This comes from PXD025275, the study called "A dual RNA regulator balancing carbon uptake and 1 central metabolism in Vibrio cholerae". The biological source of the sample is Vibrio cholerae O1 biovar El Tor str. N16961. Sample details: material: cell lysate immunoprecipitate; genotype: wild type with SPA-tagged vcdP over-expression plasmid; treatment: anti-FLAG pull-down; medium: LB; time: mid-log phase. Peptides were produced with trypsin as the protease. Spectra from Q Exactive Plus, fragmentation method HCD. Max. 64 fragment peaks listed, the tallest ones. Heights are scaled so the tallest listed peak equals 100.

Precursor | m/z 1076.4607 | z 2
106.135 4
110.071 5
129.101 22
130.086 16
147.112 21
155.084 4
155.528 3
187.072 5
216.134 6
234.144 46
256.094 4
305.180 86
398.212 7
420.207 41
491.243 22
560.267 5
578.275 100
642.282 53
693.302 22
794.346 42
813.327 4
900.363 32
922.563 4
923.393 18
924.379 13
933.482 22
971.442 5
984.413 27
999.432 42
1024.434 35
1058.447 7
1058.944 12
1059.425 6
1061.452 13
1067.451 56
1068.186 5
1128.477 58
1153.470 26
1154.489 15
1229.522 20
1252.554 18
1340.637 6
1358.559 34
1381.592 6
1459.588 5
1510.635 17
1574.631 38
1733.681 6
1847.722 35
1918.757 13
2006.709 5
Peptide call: SPGREDEEVETETDSADASK
Confidence in the match: firm
Modifications: none
Molecular formula: C84H134N24O42
Monoisotopic mass: 2150.9087 Da
Precursor mass error: -0.9 ppm
Bond coverage: 17 of 19
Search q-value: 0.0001
Order not fixed by the main ion series: S1-P2, G3-R4
Assigned peaks: 129.101 y1-H2O, 130.086 y1-NH3, 147.112 y1, 187.072 internal-AD, 216.134 y2-H2O, 234.144 y2, 305.180 y3, 398.212 b4, 420.207 y4, 491.243 y5, 560.267 y6-H2O, 578.275 y6, 642.282 b6, 693.302 y7, 794.346 y8, 813.327 y15++, 900.363 b8, 923.393 y9, 924.379 b17++, 971.442 a9, 984.413 y18++, 999.432 b9, 1024.434 y10, 1067.451 precursor-H2O++, 1128.477 b10, 1153.470 y11, 1229.522 b11, 1252.554 y12, 1358.559 b12, 1381.592 y13, 1510.635 y14, 1574.631 b14, 1847.722 b17, 1918.757 b18